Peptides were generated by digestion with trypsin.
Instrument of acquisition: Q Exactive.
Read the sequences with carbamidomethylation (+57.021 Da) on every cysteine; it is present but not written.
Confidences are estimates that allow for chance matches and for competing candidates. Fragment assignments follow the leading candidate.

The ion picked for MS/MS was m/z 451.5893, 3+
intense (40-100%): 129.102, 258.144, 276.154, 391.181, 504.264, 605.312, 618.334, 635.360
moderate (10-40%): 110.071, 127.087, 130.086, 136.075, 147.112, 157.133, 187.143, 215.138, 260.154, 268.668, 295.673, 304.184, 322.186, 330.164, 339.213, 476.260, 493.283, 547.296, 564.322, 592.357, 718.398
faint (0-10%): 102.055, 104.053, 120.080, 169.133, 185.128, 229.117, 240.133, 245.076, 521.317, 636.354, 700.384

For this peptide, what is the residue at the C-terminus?
Lysine, i.e. K.

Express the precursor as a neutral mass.
Mass (neutral) 1351.746 Da, computed as (m/z − 1.00728) × 3.

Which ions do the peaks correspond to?
605.312 y5 | 391.181 y3 | 276.154 y2 | 258.144 y2-H2O | 635.360 b6 | 504.264 y4 | 618.334 b6-NH3 | 129.102 y1-H2O | 110.071 immonium H | 187.143 LT-CO internal | 147.112 y1 | 547.296 b5-NH3 | 564.322 b5 | 157.133 a2 | 130.086 y1-NH3 | 718.398 y6 | 322.186 b3 | 215.138 LT internal | 330.164 TID internal | 476.260 b4-NH3 | 493.283 b4 | 700.384 y6-H2O | 245.076 DE internal | 102.055 immonium E | 229.117 ID internal | 185.128 b2

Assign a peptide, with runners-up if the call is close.
ALHK[Carbamyl]AALTIDEK
How sure: highly likely, 90%

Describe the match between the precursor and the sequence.
The mass error is +0.1 ppm, as the calculated m/z is 451.5893.